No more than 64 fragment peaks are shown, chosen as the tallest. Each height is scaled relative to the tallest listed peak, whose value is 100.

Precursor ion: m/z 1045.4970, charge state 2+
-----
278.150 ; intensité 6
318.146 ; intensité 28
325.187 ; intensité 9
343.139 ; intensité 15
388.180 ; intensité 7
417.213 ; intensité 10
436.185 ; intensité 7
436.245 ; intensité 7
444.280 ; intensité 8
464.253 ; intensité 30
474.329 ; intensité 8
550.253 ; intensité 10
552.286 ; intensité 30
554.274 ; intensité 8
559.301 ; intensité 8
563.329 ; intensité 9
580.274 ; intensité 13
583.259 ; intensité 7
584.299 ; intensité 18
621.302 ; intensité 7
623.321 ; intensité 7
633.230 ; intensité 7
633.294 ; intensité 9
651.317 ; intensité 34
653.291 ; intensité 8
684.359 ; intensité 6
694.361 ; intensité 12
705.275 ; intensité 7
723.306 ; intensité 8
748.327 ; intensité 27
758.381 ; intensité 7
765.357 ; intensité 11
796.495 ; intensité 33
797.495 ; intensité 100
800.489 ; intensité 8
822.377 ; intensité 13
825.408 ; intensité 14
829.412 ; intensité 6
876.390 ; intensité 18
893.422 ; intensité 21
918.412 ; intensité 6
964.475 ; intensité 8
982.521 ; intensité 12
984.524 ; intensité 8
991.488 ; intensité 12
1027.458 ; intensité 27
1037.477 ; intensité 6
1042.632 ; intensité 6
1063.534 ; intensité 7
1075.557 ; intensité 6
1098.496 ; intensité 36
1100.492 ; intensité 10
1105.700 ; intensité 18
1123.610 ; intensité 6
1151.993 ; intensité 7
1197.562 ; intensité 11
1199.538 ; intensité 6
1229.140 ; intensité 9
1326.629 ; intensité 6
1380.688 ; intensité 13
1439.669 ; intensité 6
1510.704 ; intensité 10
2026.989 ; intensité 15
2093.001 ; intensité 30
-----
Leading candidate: GLM[Oxidation]VYANQVASDMMVSVMK (0.99)
Mods: oxidation on M3
Share of listed intensity explained: 44%
Backbone bonds with an ion: 13 of 18
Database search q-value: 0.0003
Residues whose order the peaks leave open: G1-M3, S11-D12, S16-V17, M18-K19
Peak labels:
y2: 278.150
b3: 318.146
b4: 417.213
y4: 464.253
a5: 552.286
y5: 563.329
b5: 580.274
a6: 623.321
b6-H2O: 633.294
b6: 651.317
y6: 694.361
b7-NH3: 748.327
b7: 765.357
y7: 825.408
b8-CH4SO: 829.412
b8-NH3: 876.390
b8: 893.422
y9: 1027.458
b10: 1063.534
y10: 1098.496
y11: 1197.562
y13: 1439.669
y14: 1510.704

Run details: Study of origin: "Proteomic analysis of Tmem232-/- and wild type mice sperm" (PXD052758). The sample was obtained from Mus musculus. Sample details: material: sperm from caudal epididymis; time: 8 weeks old; multiplexed genotypes: Tmem232 knockout and wild type. Peptides were generated by digestion with trypsin. Spectra from timsTOF Pro. Fragment peaks have been charge-reduced to 1+ wherever their charge could be determined.